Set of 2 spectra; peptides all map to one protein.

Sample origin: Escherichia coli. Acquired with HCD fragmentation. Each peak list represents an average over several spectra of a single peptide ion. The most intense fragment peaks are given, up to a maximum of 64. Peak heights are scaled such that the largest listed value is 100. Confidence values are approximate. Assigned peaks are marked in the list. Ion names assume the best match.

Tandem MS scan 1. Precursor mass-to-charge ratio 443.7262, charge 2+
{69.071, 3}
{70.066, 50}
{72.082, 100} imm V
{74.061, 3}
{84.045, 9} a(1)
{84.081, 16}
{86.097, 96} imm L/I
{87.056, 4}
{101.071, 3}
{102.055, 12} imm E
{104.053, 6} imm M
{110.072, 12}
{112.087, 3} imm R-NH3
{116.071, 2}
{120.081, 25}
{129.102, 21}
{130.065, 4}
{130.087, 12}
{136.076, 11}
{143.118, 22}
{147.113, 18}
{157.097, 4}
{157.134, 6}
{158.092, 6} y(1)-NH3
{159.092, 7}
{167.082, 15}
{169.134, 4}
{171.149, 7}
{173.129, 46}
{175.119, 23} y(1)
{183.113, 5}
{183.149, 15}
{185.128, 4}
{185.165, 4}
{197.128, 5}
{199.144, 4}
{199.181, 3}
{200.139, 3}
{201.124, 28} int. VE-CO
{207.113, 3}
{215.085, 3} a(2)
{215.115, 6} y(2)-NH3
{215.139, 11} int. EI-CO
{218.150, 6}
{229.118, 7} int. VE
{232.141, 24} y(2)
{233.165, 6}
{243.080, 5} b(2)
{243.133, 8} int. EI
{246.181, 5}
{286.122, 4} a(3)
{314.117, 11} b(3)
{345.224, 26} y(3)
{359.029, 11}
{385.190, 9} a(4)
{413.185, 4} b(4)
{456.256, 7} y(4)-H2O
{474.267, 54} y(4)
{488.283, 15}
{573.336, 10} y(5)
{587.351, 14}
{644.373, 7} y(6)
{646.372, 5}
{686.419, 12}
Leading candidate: Q[Gln->pyro-Glu]MAVEIGR
Match probability: 99%

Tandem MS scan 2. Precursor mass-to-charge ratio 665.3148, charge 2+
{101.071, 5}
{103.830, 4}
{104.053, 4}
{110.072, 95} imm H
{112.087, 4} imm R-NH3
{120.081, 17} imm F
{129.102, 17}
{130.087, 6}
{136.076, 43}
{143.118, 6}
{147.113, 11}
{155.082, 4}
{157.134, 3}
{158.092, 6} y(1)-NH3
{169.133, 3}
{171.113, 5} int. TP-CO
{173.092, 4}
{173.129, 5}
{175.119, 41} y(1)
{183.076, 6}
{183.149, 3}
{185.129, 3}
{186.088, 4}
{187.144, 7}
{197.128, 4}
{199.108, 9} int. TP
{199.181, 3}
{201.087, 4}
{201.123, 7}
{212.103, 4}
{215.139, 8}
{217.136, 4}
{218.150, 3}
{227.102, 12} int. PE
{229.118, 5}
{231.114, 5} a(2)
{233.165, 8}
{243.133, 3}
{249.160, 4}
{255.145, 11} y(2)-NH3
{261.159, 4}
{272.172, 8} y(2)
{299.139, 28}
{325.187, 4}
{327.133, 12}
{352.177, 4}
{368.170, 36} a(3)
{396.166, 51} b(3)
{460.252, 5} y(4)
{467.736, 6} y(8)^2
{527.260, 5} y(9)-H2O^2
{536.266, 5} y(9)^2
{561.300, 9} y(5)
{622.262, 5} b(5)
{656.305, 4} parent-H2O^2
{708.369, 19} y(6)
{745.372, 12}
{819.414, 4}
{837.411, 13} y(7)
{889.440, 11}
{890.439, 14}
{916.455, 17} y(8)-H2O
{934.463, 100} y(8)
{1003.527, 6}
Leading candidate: Q[Gln->pyro-Glu]FHPEFTSTPR
Match probability: 99%

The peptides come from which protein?
CTP synthase (pyrG, P0A7E5).

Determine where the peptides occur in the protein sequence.
QMAVEIGR (159-166), QFHPEFTSTPR (513-523).

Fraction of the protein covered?
3% of the protein: 19 of 545 residues.